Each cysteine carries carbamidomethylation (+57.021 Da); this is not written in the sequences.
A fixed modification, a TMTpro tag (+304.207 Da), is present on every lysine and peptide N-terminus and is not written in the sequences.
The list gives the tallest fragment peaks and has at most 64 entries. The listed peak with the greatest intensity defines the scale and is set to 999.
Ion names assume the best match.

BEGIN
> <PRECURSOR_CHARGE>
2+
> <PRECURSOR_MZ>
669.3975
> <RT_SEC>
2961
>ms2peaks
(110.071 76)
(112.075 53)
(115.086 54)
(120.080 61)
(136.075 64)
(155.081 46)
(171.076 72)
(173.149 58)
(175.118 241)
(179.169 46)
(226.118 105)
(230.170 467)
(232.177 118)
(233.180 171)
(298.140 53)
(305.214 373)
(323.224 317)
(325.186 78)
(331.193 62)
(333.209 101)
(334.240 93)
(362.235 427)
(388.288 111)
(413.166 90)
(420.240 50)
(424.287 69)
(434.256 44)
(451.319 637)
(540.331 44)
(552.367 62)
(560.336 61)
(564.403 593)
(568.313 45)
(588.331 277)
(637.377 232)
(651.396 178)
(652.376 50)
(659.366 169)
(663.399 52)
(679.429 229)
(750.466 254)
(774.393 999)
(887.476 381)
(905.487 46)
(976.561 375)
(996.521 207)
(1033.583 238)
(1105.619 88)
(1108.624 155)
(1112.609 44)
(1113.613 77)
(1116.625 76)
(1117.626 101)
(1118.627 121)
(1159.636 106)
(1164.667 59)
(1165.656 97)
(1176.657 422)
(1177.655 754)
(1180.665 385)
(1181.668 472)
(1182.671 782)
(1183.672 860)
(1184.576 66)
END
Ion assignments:
PEA internal 298.140
cleaved tag 305.214
a1 334.240
b1 362.235
PEAD internal 413.166
y1 451.319
a3 560.336
y2 564.403
b3 588.331
b4 659.366
y3 679.429
y4 750.466
b5 774.393
b6 887.476
y6 976.561
Top candidate: GPEADIK, probability 0.98
PTMs: only the fixed ones
Chemical formula: C47[13C]14H102N10[15N]4O18
Backbone bonds with an ion: 5 of 6
Protein: Neuroblast differentiation-associated protein AHNAK (AHNAK, Q09666)
Position in protein: 4752-4758
Neutral mass: 1336.780 Da

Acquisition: Organism: Homo sapiens. The protease used was trypsin. Fragmentation was carried out by HCD, with Orbitrap Exploris 480 as the instrument.